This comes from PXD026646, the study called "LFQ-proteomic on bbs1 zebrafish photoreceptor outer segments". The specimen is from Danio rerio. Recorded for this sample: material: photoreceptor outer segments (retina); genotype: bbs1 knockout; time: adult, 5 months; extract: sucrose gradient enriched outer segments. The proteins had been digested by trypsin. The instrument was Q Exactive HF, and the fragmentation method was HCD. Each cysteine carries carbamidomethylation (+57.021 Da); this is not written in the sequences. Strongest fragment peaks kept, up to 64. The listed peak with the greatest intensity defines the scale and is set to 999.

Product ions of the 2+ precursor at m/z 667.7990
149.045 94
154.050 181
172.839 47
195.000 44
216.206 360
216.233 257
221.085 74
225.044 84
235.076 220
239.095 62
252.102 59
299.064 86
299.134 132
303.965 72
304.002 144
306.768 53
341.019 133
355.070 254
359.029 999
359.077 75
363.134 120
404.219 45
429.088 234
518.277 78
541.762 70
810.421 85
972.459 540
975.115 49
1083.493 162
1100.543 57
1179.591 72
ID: SM(ox)QPDDQLQEK
Estimated probability: 90%
Mods: oxidation on M2
Monoisotopic mass: 1333.5820 Da
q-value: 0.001
Source protein: Kinectin 1 (ktn1, E7F049)
Protein's organism: Danio rerio
Residues whose order the peaks leave open: S1-M2, P4-L8, Q9-K11
Fragment matches:
235.076	b2
299.134	b3-CH4SO
363.134	b3
404.219	y3
541.762	y9-H2O²⁺
972.459	y8
1083.493	y9-NH3
1100.543	y9